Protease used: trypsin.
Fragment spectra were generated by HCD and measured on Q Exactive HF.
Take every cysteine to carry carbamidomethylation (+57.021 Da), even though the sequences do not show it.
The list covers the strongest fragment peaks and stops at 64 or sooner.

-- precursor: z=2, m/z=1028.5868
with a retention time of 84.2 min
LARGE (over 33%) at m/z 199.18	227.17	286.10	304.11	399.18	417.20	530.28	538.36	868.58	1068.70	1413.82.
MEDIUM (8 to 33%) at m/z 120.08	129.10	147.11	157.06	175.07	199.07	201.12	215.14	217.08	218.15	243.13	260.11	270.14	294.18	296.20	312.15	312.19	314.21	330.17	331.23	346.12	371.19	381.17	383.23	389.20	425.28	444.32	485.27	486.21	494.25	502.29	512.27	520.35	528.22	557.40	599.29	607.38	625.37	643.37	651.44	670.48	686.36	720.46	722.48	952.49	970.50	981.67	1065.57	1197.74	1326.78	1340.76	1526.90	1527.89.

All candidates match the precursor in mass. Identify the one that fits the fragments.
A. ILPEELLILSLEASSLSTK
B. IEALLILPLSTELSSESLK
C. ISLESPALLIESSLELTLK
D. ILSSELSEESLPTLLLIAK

The answer is D, ILSSELSEESLPTLLLIAK. Looking at matched b and y ions, we get 2 for A, 2 for B, 5 for C and 17 for D.

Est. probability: 99%
Labelled peaks:
| m/z | ion |
|---|---|
| 147.11 | y1 +K |
| 218.15 | y2 +A |
| 331.23 | y3 +I |
| 444.32 | y4 +L |
| 557.40 | y5 +L |
| 670.48 | y6 +L |
| 868.58 | y8 +PT |
| 981.67 | y9 +L |
| 1068.70 | y10 +S |
| 1197.74 | y11 +E |
| 1326.78 | y12 +E |
| 1413.82 | y13 +S |
| 1526.90 | y14 +L |
| 227.17 | b2 +IL |
| 314.21 | b3 +S |
| 530.28 | b5 +SE |
| 643.37 | b6 +L |
| 129.10 | y1-18 |
| 201.12 | y2-17 |
| 296.20 | b3-18 |
| 383.23 | b4-18 |
| 512.27 | b5-18 |
| 199.18 | a2 |
| 502.29 | a5 |
| 157.06 | int. SS-18 |
| 175.07 | int. SS |
| 199.07 | int. SE-18 |
| 215.14 | int. TL |
| 217.08 | int. SE |
| 243.13 | int. EL |
| 286.10 | int. SSE-18 |
| 294.18 | int. LPT-18 |
| 304.11 | int. SSE |
| 312.15 | int. SEL-18 |
| 312.19 | int. LPT |
| 330.17 | int. SEL |
| 346.12 | int. SEE |
| 417.20 | int. LSSE |
| 538.36 | int. PTLLL |
| 651.44 | int. PTLLLI |